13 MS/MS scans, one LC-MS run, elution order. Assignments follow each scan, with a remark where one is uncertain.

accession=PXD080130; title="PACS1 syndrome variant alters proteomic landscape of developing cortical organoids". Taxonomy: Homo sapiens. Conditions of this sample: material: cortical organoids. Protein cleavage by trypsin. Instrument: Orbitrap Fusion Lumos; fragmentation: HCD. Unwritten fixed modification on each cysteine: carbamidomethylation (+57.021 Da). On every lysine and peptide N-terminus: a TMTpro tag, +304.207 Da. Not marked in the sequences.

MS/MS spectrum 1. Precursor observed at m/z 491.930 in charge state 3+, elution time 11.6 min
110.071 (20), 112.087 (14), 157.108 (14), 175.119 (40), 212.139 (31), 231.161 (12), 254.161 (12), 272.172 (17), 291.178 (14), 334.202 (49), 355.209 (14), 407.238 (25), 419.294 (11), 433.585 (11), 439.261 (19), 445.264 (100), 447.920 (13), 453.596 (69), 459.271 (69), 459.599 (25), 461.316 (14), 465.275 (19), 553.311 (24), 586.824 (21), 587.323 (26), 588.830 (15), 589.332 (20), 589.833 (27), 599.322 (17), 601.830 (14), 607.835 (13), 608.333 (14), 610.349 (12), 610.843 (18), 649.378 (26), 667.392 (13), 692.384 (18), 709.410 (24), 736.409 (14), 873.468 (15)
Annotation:
- 110.071: immonium H
- 112.087: immonium R-NH3
- 157.108: y1-H2O
- 175.119: y1
- 231.161: b1++
- 254.161: y2-H2O
- 272.172: y2
- 291.178: b2-NH3++
- 334.202: b3-H3PO4++
- 355.209: y6++
- 459.271: prec-H3PO4+++
- 461.316: b1
- 667.392: b3-H3PO4
- 692.384: y6-NH3
- 709.410: y6
Call: RHS[+79.9663]PSPRPR (0.99)

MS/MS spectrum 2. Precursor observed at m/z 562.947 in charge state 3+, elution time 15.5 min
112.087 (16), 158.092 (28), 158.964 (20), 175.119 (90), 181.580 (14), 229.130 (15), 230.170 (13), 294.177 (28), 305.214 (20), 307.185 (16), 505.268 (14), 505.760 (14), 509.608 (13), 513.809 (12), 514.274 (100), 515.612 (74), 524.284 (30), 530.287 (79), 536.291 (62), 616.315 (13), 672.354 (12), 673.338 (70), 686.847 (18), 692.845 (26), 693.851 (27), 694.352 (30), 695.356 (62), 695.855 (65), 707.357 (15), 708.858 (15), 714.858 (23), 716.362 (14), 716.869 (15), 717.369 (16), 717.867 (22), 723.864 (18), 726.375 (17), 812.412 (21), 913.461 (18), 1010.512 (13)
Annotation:
- 112.087: immonium R-NH3
- 158.092: y1-NH3
- 175.119: y1
- 229.130: y2-NH3
- 305.214: tag ion
- 505.268: y11-H2O++
- 505.760: y11-NH3++
- 514.274: y11++
- 530.287: prec-H3PO4+++
- 616.315: y7
- 672.354: b12-H3PO4++
- 673.338: y8
- 812.412: y9-NH3
- 913.461: y10-NH3
- 1010.512: y11-NH3
Call: STS[+79.9663]PTRGGGNAAAR (0.50) or S[+79.9663]TSPTRGGGNAAAR (0.25) or ST[+79.9663]SPTRGGGNAAAR (0.10)
The peaks do not settle the modification site.

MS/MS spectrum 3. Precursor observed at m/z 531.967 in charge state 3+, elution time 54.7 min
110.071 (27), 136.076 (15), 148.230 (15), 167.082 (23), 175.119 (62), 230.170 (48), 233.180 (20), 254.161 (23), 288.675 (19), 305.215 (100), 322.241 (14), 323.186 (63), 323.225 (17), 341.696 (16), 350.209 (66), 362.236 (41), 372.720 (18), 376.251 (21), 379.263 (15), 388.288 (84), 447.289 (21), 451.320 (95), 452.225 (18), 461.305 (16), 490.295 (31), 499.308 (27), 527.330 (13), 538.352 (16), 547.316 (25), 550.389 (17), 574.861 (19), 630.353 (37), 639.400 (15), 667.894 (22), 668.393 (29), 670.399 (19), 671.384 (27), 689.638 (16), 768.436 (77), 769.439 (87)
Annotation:
- 288.675: b2++
- 305.215: tag ion
- 323.186: b3-H3PO4++
- 372.720: b4-H3PO4++
- 451.320: y1
- 499.308: prec-H3PO4+++
- 538.352: y2
- 639.400: y3
Call: RDS[+79.9663]VLTSK (0.99)

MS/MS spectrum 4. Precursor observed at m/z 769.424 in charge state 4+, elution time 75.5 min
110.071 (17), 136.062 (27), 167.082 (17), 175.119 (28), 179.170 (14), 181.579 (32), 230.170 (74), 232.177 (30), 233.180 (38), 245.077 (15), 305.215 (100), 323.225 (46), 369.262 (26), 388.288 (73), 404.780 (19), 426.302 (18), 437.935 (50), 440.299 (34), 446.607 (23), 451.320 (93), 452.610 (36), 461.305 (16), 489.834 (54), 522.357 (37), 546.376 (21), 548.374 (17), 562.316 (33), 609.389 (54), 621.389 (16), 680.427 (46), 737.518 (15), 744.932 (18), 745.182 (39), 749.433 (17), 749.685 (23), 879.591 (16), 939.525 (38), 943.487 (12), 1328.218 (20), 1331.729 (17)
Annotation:
- 305.215: tag ion
- 369.262: b1++
- 404.780: b2++
- 440.299: b3++
- 451.320: y1
- 489.834: b4++
- 522.357: y2
- 546.376: b5++
- 609.389: y3
- 621.389: y6++
- 680.427: y4
- 737.518: b1
- 744.932: prec-H3PO4++++
- 745.182: prec-H3PO4++++ isotope
- 879.591: b3
- 943.487: y12-H3PO4++
Call: KAAVLSDS[+79.9663]EDEEKASAK (0.55) or KAAVLS[+79.9663]DSEDEEKASAK (0.45)
The peaks do not settle the modification site.

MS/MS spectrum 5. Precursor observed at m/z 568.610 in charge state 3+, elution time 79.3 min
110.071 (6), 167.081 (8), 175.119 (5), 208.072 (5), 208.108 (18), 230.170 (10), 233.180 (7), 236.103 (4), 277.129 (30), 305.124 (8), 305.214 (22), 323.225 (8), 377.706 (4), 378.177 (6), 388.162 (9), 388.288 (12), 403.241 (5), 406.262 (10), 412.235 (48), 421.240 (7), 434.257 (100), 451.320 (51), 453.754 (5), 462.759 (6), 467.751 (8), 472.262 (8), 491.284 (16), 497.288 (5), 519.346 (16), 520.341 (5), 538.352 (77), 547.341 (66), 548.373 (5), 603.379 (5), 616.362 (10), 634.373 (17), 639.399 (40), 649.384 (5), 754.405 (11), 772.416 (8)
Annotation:
- 305.214: tag ion
- 403.241: y5-H3PO4++
- 406.262: a1
- 434.257: b1
- 451.320: y1
- 519.346: a2
- 520.341: y2-H2O
- 538.352: y2
- 547.341: b2
- 616.362: b3-H2O
- 634.373: b3
- 639.399: y3
Call: EISS[+79.9663]S[+79.9663]PTSK (0.95)

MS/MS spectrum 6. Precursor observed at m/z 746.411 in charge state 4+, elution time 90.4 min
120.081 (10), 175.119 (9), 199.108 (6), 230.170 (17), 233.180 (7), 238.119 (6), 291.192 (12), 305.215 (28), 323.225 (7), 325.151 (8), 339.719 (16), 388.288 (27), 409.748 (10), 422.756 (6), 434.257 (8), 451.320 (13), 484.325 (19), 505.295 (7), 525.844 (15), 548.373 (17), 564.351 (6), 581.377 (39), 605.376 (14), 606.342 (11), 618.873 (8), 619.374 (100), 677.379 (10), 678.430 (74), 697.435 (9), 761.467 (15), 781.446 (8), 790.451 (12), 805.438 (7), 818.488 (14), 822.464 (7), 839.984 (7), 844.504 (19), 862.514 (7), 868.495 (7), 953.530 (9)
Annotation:
- 175.119: y1
- 199.108: PT internal
- 291.192: y5++
- 305.215: tag ion
- 339.719: y6++
- 434.257: b1
- 484.325: y4
- 505.295: b2
- 564.351: y5-NH3
- 581.377: y5
- 606.342: b3
- 619.374: b6++
- 677.379: b4
- 678.430: y6
- 761.467: y7-H3PO4
- 781.446: b10-H2O++
- 790.451: b10++
- 805.438: b5
- 839.984: b11++
- 862.514: y8-H3PO4
- 868.495: b12++
- 953.530: b14-H2O++
Call: EATAQKPTGSVGSTVTT[+79.9663]PPPLVR (0.95)

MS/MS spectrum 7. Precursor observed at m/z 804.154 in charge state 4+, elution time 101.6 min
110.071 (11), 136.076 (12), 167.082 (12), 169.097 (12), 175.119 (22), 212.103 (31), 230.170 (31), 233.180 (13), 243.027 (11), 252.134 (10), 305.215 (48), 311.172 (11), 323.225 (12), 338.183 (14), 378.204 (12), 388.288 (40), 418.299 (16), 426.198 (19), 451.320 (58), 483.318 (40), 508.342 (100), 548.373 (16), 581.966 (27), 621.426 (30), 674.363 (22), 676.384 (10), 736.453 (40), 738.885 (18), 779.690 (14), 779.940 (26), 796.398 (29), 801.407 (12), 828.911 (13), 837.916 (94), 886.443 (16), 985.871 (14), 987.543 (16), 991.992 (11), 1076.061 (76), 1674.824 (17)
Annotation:
- 212.103: PN internal
- 305.215: tag ion
- 311.172: PNV internal
- 418.299: b1
- 426.198: PNVD internal
- 451.320: y1
- 508.342: y2
- 621.426: y3
- 674.363: b9++
- 736.453: y4
- 738.885: b10++
- 796.398: b11++
- 837.916: b12-H3PO4++
- 886.443: b13-H3PO4++
- 991.992: b15-H3PO4++
- 1674.824: b12-H3PO4
Call: LLNSTNREDEDT[+79.9663]PPNSPNVDLGK (0.99)

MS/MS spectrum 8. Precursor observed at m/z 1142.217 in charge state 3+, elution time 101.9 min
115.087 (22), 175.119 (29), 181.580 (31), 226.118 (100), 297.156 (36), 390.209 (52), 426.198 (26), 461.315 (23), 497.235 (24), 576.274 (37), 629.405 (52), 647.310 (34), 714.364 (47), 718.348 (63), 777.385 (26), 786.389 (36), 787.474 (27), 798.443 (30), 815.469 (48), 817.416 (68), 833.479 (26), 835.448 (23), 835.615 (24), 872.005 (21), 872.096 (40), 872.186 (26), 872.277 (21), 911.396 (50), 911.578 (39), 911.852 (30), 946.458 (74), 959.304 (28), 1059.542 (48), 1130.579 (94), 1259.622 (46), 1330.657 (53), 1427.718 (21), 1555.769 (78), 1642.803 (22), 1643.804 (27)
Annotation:
- 175.119: y1
- 226.118: PQ internal
- 297.156: PQA internal
- 390.209: y4
- 426.198: PQAE internal
- 461.315: b1
- 497.235: PQAEA internal
- 576.274: y6
- 629.405: b3-H2O
- 647.310: y7
- 714.364: b11-H3PO4++
- 718.348: y8
- 786.389: b13-H3PO4++
- 815.469: b5-H2O
- 817.416: y9
- 833.479: b5
- 946.458: y10
- 1059.542: y11
- 1130.579: y12
- 1259.622: y13
- 1330.657: y14
- 1427.718: b11-H3PO4
- 1555.769: y16
- 1642.803: y17
- 1643.804: y17 isotope
Call: RVSGEPQQS[+79.9663]GDGSLSPQAEAIEVAAGESAGR (0.85) or RVS[+79.9663]GEPQQSGDGSLSPQAEAIEVAAGESAGR (0.10)
The peaks do not settle the modification site.

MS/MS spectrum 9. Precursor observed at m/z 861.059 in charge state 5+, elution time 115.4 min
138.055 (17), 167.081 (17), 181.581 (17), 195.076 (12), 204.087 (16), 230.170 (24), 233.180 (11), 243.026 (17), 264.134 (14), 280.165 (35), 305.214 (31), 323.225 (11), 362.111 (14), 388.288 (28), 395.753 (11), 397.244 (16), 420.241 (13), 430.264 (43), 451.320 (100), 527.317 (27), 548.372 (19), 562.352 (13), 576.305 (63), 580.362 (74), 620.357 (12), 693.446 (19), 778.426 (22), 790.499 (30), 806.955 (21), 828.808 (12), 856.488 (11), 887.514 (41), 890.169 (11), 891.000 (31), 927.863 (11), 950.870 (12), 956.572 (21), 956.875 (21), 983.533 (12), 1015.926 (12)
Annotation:
- 305.214: tag ion
- 362.111: PPS[+79.9663] internal
- 395.753: y4++
- 420.241: b1
- 430.264: y5-H3PO4++
- 451.320: y1
- 527.317: y7-H3PO4++
- 562.352: y2-H2O
- 576.305: y7++
- 580.362: y2
- 620.357: b3
- 693.446: y3
- 778.426: b5
- 790.499: y4
- 806.955: b10++
- 856.488: b11++
- 891.000: b12-H3PO4++
- 956.572: y6-H3PO4
Call: DSISAVSSEKVS[+79.9663]PSKSPSLSPSPPS[+79.9663]PLEK (0.40) or DSISAVSSEKVSPSKSPSLS[+79.9663]PSPPS[+79.9663]PLEK (0.15) or DSISAVSSEKVSPSKSPSLSPS[+79.9663]PPS[+79.9663]PLEK (0.15) or DSISAVSSEKVSPSKS[+79.9663]PSLSPSPPS[+79.9663]PLEK (0.10)
The peaks do not settle the modification site.

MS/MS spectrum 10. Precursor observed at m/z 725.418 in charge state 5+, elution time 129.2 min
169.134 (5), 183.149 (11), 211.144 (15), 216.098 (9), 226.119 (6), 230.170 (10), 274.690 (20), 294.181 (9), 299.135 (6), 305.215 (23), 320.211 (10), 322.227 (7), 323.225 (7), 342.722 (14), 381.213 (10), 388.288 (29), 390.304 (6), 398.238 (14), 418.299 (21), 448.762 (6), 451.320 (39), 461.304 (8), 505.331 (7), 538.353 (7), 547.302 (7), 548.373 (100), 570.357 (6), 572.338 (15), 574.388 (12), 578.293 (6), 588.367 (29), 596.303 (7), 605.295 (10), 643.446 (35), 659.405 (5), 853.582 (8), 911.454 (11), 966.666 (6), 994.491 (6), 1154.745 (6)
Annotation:
- 183.149: PI-CO internal
- 211.144: PI internal
- 216.098: TN internal
- 226.119: PQ internal
- 274.690: y2++
- 294.181: PPV internal
- 305.215: tag ion
- 381.213: PPVS internal
- 390.304: a1
- 418.299: b1
- 451.320: y1
- 505.331: b2
- 548.373: y2
- 572.338: y8++
- 588.367: b3-H3PO4
- 596.303: PPVSSQ internal
- 643.446: PIK internal
- 659.405: y3-NH3
- 853.582: PIKPL internal
- 911.454: b5
- 966.666: PIKPLI internal
- 994.491: b6-H2O
Call: IST[+79.9663]PQTNTVPIKPLISTPPVSSQPK (0.90)

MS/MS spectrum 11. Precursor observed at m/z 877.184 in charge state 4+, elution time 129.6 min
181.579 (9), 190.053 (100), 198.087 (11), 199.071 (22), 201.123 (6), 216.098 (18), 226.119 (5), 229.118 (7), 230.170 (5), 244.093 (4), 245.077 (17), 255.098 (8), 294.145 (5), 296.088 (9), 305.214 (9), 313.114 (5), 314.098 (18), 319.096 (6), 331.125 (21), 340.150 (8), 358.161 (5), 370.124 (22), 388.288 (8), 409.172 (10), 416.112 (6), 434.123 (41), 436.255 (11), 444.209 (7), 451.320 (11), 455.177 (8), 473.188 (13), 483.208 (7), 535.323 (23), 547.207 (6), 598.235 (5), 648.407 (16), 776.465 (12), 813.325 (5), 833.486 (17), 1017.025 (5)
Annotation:
- 305.214: tag ion
- 436.255: b1
- 535.323: b2
- 648.407: b3
- 776.465: b4
- 833.486: b5
Call: MVIQGPSS[+79.9663]PQGEAM[+15.9949]VTDVLEDQKEGR (0.40) or MVIQGPS[+79.9663]SPQGEAM[+15.9949]VTDVLEDQKEGR (0.10) or MVIQGPSSPQGEAM[+15.9949]VT[+79.9663]DVLEDQKEGR (0.05)
The peaks do not settle the modification site.

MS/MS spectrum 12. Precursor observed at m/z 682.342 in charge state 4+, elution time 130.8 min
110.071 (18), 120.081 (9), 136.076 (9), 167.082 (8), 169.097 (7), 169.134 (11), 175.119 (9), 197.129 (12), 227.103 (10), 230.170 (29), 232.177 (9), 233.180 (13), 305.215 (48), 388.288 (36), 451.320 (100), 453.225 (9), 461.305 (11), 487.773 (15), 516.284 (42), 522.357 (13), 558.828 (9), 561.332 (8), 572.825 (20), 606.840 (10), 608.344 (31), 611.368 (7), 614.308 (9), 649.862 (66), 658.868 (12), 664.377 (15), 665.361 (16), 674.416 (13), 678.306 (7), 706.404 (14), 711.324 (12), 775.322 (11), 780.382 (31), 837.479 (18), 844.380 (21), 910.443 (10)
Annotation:
- 110.071: immonium H
- 136.076: immonium Y
- 175.119: y1
- 305.215: tag ion
- 487.773: b6++
- 516.284: b7++
- 561.332: b3
- 572.825: b8++
- 608.344: b9++
- 614.308: y5-CH4SO
- 649.862: b10-H2O++
- 658.868: b10++
- 674.416: b4
- 678.306: y5
- 706.404: b11-H2O++
- 837.479: b5
- 844.380: y7-H3PO4
Call: QGAIYHGLATLLNQPS[+79.9663]PM[+15.9949]MQR (0.50) or QGAIYHGLATLLNQPS[+79.9663]PMM[+15.9949]QR (0.45)
The peaks do not settle the modification site.

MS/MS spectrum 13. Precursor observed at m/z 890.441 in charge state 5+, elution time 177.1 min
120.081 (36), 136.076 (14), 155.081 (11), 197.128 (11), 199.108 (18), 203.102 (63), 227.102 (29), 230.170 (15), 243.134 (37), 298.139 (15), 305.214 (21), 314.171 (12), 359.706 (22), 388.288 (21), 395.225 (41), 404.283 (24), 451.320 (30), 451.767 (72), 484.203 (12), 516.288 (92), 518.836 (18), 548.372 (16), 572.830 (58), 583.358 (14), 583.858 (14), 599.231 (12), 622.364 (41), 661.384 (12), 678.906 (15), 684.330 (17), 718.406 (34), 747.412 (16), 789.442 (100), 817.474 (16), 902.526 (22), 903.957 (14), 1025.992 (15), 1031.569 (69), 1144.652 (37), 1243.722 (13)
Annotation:
- 203.102: y2
- 298.139: APE internal
- 305.214: tag ion
- 314.171: ALE internal
- 404.283: b1
- 484.203: PEAGE internal
- 599.231: PEAGED internal
- 661.384: b4
- 718.406: b5
- 789.442: b6
- 817.474: PGKTE internal
- 902.526: b7
- 1031.569: b8
- 1144.652: b9
- 1243.722: b10
Call: VAGEGALELVLEAAGAPTSTAAPEAGEDEGPPS[+79.9663]PGKTEPS (0.35) or VAGEGALELVLEAAGAPTSTAAPEAGEDEGPPSPGKT[+79.9663]EPS (0.15)
The peaks do not settle the modification site.